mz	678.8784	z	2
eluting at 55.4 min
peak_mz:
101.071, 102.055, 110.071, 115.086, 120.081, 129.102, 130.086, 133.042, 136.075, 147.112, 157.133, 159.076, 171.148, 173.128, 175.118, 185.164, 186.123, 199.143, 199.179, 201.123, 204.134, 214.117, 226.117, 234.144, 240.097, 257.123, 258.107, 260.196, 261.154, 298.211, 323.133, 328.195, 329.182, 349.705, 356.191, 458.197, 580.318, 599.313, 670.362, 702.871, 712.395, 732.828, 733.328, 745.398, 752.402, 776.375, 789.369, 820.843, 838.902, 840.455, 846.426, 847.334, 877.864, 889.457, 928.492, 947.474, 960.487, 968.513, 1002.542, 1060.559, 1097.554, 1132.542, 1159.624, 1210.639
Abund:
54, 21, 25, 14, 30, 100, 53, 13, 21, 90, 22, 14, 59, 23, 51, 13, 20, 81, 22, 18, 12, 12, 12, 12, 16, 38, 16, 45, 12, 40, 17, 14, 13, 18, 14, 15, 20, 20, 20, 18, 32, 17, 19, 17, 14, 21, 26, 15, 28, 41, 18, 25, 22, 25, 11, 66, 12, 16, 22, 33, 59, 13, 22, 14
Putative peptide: RLEEALQQEIK
Certainty: high
Chemical formula: C58H101N17O20
Calculated monoisotopic mass: 1355.7409 Da
Precursor mass error: +1.0 ppm
Explained intensity: 33%
Bond coverage: 6 of 10
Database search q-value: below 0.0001
Species: Sparus aurata
Neutral mass: 1355.742 Da
Order not fixed by the main ion series: R1-A5
Ion assignments:
129.10	y1-H2O
147.11	y1
1097.55	b9
101.07	imm(Q)
130.09	y1-NH3
260.20	y2
840.46	b7
712.40	b6
102.06	imm(E)
599.31	b5
670.36	precursor-NH3^2+
968.51	b8
1210.64	b10

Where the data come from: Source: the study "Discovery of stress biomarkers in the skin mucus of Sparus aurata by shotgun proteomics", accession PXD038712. organism=Sparus aurata. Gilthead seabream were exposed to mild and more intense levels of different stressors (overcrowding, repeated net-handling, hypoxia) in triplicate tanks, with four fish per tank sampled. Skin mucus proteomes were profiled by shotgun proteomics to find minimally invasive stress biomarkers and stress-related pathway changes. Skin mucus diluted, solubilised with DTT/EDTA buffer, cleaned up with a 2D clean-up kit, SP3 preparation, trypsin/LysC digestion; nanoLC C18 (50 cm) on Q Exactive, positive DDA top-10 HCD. Experimental condition: material: skin mucus; treatment: hypoxia. Proteins were proteolysed with trypsin. MS used: Q Exactive.